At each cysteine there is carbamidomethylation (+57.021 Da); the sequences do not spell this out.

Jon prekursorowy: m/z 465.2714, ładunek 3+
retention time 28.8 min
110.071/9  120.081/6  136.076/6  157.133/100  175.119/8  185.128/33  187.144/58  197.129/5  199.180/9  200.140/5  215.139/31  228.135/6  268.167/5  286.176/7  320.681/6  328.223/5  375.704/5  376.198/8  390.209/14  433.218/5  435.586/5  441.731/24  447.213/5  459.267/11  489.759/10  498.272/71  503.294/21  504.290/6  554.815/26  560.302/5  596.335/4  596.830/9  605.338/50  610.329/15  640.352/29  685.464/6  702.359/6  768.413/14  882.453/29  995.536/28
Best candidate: ALTILNQHLNTR
P(correct): 90%
Modifications: none
Molecular formula: C60H104N20O18
Theoretical neutral mass: 1392.7837 Da
Mass error: +6.2 ppm
Explained intensity: 90%
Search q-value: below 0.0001
Order taken from the database: A1-L2, N10-T11
Assignments: 175.119 (y1), 390.209 (y3), 503.294 (y4), 640.352 (y5), 320.681 (y5^2+), 768.413 (y6), 882.453 (y7), 441.731 (y7^2+), 995.536 (y8), 498.272 (y8^2+), 554.815 (y9^2+), 605.338 (y10^2+), 185.128 (b2), 286.176 (b3), 375.704 (y6-18^2+), 376.198 (y6-17^2+), 433.218 (y7-17^2+), 489.759 (y8-17^2+), 596.335 (y10-18^2+), 596.830 (y10-17^2+), 268.167 (b3-18), 157.133 (a2), 459.267 (precursor-18^3+), 187.144 (int LT-28), 197.129 (int LT-18), 200.140 (int LN-28), 215.139 (int LT), 228.135 (int LN), 328.223 (int LTI), 110.071 (immonium H)

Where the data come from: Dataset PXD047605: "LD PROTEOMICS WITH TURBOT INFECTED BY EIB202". Source organism: Scophthalmus maximus. Sample details: material: liver lipid droplets; time: 48 hours post-injection; treatment: PBS injection (control). The proteins underwent trypsin digestion. Instrument: Q Exactive HF (fragmentation by HCD).